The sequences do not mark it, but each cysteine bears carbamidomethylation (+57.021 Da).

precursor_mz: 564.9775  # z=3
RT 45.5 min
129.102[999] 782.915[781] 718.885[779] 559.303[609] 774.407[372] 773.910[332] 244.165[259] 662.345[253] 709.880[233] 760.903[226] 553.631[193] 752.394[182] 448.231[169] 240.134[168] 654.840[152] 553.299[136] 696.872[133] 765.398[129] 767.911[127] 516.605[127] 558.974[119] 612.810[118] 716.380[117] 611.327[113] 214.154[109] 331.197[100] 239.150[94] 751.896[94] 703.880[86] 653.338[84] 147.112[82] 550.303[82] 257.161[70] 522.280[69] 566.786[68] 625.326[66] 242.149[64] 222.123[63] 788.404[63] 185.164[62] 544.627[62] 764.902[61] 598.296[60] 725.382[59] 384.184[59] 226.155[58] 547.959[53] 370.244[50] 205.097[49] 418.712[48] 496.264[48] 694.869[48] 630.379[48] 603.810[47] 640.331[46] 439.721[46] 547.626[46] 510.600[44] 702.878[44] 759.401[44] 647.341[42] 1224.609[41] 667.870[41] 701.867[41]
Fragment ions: y1 = 147.112 | y2 = 244.165 | y3 = 331.197 | y6 = 630.379 | y12 = 1224.609 | y12^2+ = 612.810 | y13^2+ = 662.345 | y14^2+ = 718.885 | y15^2+ = 782.915 | y15^3+ = 522.280 | b2 = 257.161 | b3 = 370.244 | b7^2+ = 418.712 | b12^2+ = 625.326 | b14^2+ = 725.382 | b15^2+ = 773.910 | y1-18 = 129.102 | y12-18^2+ = 603.810 | y13-18^2+ = 653.338 | y14-18^2+ = 709.880 | y15-17^2+ = 774.407 | b2-18 = 239.150 | b2-17 = 240.134 | b4-18^2+ = 226.155 | b11-18^2+ = 566.786 | b14-18^2+ = 716.380 | b15-18^2+ = 764.902 | b15-17^2+ = 765.398 | parent-18^3+ = 558.974 | parent-17^3+ = 559.303 | internal-QI-28 = 214.154 | internal-QI = 242.149
Candidate: KQIVTVEGGLSVISPK with a calcium ion in place of two protons (+37.947 Da) (unlocalised) (0.90)
Neutral mass: 1691.911 Da

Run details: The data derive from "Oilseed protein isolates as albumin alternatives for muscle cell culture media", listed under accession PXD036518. Conditions of this sample: organism: Glycine max; material: soybean protein isolate; extract: alkaline extraction, acid precipitation, soluble at pH 7.2, ultrafiltration 3 kDa. Digestion protease: trypsin. Instrument used: Orbitrap Exploris 480. Fragmentation used: HCD.